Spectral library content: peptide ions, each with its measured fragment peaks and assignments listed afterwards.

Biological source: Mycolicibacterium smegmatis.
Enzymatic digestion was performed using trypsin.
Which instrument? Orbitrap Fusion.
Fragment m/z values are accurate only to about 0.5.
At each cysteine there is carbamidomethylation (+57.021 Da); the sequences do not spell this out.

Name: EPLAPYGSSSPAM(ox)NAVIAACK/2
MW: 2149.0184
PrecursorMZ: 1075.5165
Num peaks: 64
129.1 292 y1-18
136.1 410 immonium Y
147.1 258 y1
175.1 830
199.2 355 a2
226.1 197
227.1 279 b2
233.1 555
282.3 235
284.2 257
294.2 999
307.1 498 y2
322.2 523 b3-18
340.2 291 b3
342.2 196
365.3 450
373.2 214
378.2 267 y3
393.3 463 b4-18
411.2 602 b4
414.2 224
430.2 301
449.2 917 y4
472.1 214
490.3 229 b5-18
534.2 215
561.4 324
562.3 427 y5
584.7 302
608.3 237
611.8 202
632.3 219
661.5 199 y6
663.5 400
713.4 216
715.1 210
726.2 274
732.5 204 y7
739.2 284
744.5 258
745.6 222
774.1 196
830.7 211
838.6 277
864.3 208
870.6 446 y17(2+)
878.5 210
888.6 201
894.2 245
926.4 280
928.5 249
955.6 216
958.6 195
992.6 200
995.7 217
1000.2 224
1011.8 217
1045.8 321
1070.0 239
1086.6 199 b11
1097.5 370
1150.4 206
1152.0 201
1161.5 250 y11
Estimated probability: 0.99

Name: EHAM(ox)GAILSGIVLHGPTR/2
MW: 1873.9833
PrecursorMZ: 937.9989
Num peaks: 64
136.2 309
159.1 230
171.0 280
175.1 232 y1
202.1 189
217.1 187
221.3 238
239.1 294 a2
249.1 808 b2-18
250.0 246
257.1 339
267.1 999 b2
302.1 377
303.2 227
314.2 202
320.1 430 b3-18
338.2 749 b3
339.2 306
360.2 332
373.3 185 y3
374.2 201
378.1 462
403.3 357
430.2 599 y4
448.2 439
461.3 175
485.2 223 b4
491.2 296
503.3 209
524.1 387
549.2 209
561.3 230
567.3 510 y5
568.2 192 y5 iso1
595.2 504 b6-18
613.3 243 b6
618.3 195
649.1 177
662.4 237 y6-18
680.4 496 y6
681.4 201 y6 iso1
726.4 254 b7
772.9 225
779.5 280 y7
780.5 255
792.4 187
863.4 249
873.8 192 y17(2+)
897.5 405
905.9 231
906.7 858
929.4 580
949.7 367 y9
1022.6 212
1036.6 608 y10
1037.7 362 y10 iso1
1149.7 743 y11
1150.7 514 y11 iso1
1209.5 257
1210.7 269
1262.8 453 y12
1263.7 398 y12 iso1
1390.9 310 y14
1391.8 289 y14 iso1
Estimated probability: 0.99

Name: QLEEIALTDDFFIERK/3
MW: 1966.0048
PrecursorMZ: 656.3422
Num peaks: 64
120.2 363 immonium F
129.1 469 y1-18
130.1 327
136.0 292
147.1 266 y1
157.1 454
159.1 748
175.2 208
185.2 414
187.1 207
196.1 227
197.2 519
201.1 999
202.1 247
203.2 269
214.1 665 a2
215.2 461
218.2 270
225.2 252 b2-17
229.2 381
233.2 249
235.1 218
241.1 331
242.1 187
243.2 260
259.2 704
286.2 222 y2-17
303.3 243 y2
314.1 248
326.3 205
332.2 216
344.2 277
354.2 584
372.2 224
400.8 206
432.3 357 y3
482.2 242 b4-18
483.3 206
545.3 469 y4
585.9 551 y9(2+)
595.4 272 b5-18
608.3 241
633.5 213 y10-18(2+)
642.2 299 y10(2+)
666.3 610
667.4 210
670.4 201
678.3 246 y11(2+)
692.4 609 y5
723.5 195
734.7 202 y12(2+)
779.6 191
780.4 195 b7-17
837.1 322
839.5 502 y6
840.4 312 y6 iso1
864.4 303
954.6 349 y7
955.5 212 y7 iso1
1069.5 372 y8
1070.6 261 y8 iso1
1170.6 565 y9
1171.6 371 y9 iso1
1283.7 197 y10
Estimated probability: 0.99

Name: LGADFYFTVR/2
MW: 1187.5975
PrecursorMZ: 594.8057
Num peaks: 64
120.2 223
130.1 217
136.1 166 immonium Y
143.2 304 a2
159.1 249
169.1 264
171.1 870 b2
173.1 610
175.1 550 y1
183.1 215
185.1 290
187.1 182
197.1 249
201.1 668
213.1 201
215.1 146
229.1 178
233.1 137
235.0 139
242.1 163 b3
244.1 172
269.0 148
285.0 223
286.1 170
314.1 194
348.6 179
355.1 449
356.0 294
357.1 422 b4
363.1 139
372.4 406
375.2 256 y3
380.0 133
430.8 143
446.4 134
458.1 146
459.1 160
476.2 137 a5
489.7 137
505.5 180
522.3 461 y4
523.2 165 y4 iso1
536.5 180
540.2 180
558.3 137
563.1 152
576.4 150
584.7 453
618.9 158
620.6 380
676.1 347
684.4 182
685.3 993 y5
686.2 293 y5 iso1
734.4 479
791.4 466
832.4 842 y6
833.5 293 y6 iso1
947.4 479 y7
948.5 187 y7 iso1
1018.5 148 y8
1019.6 148
1075.5 999 y9
1076.5 264 y9 iso1
Estimated probability: 0.99